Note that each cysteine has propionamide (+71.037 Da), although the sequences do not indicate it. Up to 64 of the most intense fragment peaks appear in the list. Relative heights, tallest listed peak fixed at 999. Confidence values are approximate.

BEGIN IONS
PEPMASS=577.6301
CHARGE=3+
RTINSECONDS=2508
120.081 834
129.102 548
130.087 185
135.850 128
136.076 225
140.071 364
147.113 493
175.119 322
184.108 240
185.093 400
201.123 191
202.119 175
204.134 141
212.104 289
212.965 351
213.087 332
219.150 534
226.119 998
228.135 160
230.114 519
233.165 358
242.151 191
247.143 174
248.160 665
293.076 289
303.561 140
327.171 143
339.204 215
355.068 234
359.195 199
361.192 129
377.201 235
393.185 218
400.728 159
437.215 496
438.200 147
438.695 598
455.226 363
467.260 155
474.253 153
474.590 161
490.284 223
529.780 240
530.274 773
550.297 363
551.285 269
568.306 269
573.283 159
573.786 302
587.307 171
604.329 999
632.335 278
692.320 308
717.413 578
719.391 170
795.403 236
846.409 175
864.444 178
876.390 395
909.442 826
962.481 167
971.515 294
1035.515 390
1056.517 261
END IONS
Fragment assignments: 147.113 is y1, 248.160 is y2, 377.201 is y3, 490.284 is y4, 604.329 is y5, 717.413 is y6, 864.444 is y7, 1035.515 is y9, 230.114 is b2, 327.171 is b3, 455.226 is b4, 568.306 is b5, 129.102 is y1-H2O, 130.087 is y1-NH3, 359.195 is y3-H2O, 587.307 is y5-NH3, 971.515 is y9-CH4SO, 573.283 is y10-H2O²⁺, 573.786 is y10-NH3²⁺, 212.104 is b2-H2O, 213.087 is b2-NH3, 437.215 is b4-H2O, 438.200 is b4-NH3, 550.297 is b5-H2O, 551.285 is b5-NH3, 202.119 is a2, 339.204 is internal PQI, 467.260 is internal PQIQ
Candidate: QTPQIQGNM(+15.99)INLETK (confident, 99%)
PTMs: oxidation on M9 | Calculated monoisotopic mass: 1729.8669 Da | Mass error: +0.9 ppm | Intensity explained: 45% | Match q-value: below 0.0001

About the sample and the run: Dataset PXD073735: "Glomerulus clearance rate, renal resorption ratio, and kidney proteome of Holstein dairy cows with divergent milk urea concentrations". The sample was taken from Bos taurus. Sample conditions: strain: German Holstein; material: kidney cortex and medulla; medium: total mixed ration, 15% crude protein. Proteolysis was carried out with trypsin. Data were collected on Q Exactive HF.